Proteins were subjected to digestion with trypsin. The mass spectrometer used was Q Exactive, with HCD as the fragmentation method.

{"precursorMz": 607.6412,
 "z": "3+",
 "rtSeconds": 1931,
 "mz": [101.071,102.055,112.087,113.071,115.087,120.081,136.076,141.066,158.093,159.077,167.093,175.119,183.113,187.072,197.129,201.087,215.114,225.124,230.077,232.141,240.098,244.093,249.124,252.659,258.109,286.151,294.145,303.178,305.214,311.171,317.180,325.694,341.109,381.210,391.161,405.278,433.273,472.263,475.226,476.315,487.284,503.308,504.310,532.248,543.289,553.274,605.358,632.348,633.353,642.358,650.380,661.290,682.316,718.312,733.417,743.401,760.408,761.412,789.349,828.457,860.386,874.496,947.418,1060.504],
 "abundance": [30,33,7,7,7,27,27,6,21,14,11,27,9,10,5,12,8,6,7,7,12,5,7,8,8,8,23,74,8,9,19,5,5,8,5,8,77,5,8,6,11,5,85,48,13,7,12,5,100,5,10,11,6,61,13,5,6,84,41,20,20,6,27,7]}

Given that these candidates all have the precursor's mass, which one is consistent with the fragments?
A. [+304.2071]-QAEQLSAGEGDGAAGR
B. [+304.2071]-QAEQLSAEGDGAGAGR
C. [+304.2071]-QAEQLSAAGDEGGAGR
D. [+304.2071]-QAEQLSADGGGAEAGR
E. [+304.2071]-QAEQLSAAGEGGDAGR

Pick E, [+304.2071]-QAEQLSAAGEGGDAGR. Totals of matched b and y ions: 12 for A, 12 for B, 14 for C, 12 for D and 16 for E.

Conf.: 99%
Peak labels: 101.071 [immonium Q], 102.055 [immonium E], 112.087 [immonium R-NH3], 141.066 [SA-H2O internal], 158.093 [y1-NH3], 159.077 [SA internal], 175.119 [y1], 187.072 [GE internal], 201.087 [AE internal], 215.114 [y2-NH3], 230.077 [GGD internal], 232.141 [y2], 240.098 [EQ-H2O internal], 244.093 [GEG internal], 258.109 [EQ internal], 286.151 [y3-NH3], 303.178 [y3], 305.214 [tag ion], 405.278 [a1], 433.273 [b1], 475.226 [y5], 476.315 [a2], 487.284 [b2-NH3], 504.310 [b2], 532.248 [y6], 605.358 [a3], 633.353 [b3], 661.290 [y7], 718.312 [y8], 733.417 [a4], 743.401 [b4-H2O], 761.412 [b4], 789.349 [y9], 860.386 [y10], 874.496 [b5], 947.418 [y11], 1060.504 [y12]